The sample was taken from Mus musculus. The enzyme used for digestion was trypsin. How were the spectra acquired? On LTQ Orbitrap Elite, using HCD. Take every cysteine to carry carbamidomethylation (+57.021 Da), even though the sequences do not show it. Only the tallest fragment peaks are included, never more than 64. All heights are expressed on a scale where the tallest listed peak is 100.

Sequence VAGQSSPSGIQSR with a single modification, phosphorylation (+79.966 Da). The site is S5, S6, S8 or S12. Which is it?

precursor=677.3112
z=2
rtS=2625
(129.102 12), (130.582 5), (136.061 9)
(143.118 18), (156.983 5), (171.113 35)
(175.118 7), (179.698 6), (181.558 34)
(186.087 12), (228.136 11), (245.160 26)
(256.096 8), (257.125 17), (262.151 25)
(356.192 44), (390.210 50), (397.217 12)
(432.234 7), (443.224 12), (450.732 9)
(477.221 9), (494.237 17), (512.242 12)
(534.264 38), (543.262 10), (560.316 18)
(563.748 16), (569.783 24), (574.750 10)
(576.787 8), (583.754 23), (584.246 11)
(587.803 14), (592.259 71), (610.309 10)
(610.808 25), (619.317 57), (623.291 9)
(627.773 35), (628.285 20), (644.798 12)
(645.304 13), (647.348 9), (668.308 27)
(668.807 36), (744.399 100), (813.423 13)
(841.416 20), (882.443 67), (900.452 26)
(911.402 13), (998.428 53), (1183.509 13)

Putting the modification on S6 matches b5+ at 443.224 and y8+ at 911.402; putting it on S5 does not. y6+ at 647.348 and y7+ at 744.399: consistent with S6, not with S8. Agreement with y2+ at 262.151, y3+ at 390.210 and y7+ at 744.399 is found for S6 but not for S12. S6 bears the modification, and the peptide is VAGQSS[Phospho]PSGIQSR.

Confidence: very strong, 99%
Interpreted peaks:
y1+ +R: 175.12
y2+ +S: 262.15
y3+ +Q: 390.21
y5+ +GI: 560.32
y6+ +S: 647.35
y7+ +P: 744.40
y8+ +S[Phospho]: 911.40
y9+ +S: 998.43
y10++ +Q: 563.75
y11+ +G: 1183.51
y11++: 592.26
y12++ +A: 627.77
b2+ +VA: 171.11
b3+ +G: 228.14
b4+ +Q: 356.19
b5+ +S: 443.22
y8-H3PO4+: 813.42
y9-H3PO4+: 900.45
y9-H3PO4++: 450.73
b6-H3PO4+: 512.24
a2+: 143.12
p-H2O++: 668.31
int(GQ): 186.09
int(AGQ): 257.13
p-H2O++ isotope: 668.81